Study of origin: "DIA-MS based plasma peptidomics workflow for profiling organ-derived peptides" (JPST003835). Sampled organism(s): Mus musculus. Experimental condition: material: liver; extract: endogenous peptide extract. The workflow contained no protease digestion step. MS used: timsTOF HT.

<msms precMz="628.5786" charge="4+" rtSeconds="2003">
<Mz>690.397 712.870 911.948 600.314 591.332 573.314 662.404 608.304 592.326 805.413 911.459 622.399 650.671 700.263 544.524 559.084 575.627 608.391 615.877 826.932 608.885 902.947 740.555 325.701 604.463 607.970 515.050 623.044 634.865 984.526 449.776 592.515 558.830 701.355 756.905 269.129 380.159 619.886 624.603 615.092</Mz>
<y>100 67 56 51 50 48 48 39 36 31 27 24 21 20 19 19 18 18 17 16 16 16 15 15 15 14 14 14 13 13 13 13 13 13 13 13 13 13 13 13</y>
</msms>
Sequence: RFSISVPDGQPQPSDHGVFRALT (fairly high, 90%)
Chemical formula: C111H171N33O34 | Mass error: +7.4 ppm | Source protein: Cytochrome P450 (Cyp2d22, Q9JKY7) | Species: Mus musculus | Order not fixed by the main ion series: R1-S5, G9-Q10, P11-Q12, P13-T23
What each peak is: 573.31 is b5-H2O; 575.63 is y16 3+; 591.33 is b5; 600.31 is y11 2+; 607.97 is y17 3+; 662.40 is a6; 690.40 is b6; 712.87 is y13 2+; 805.41 is y15 2+; 902.95 is y17-NH3 2+; 911.46 is y17 2+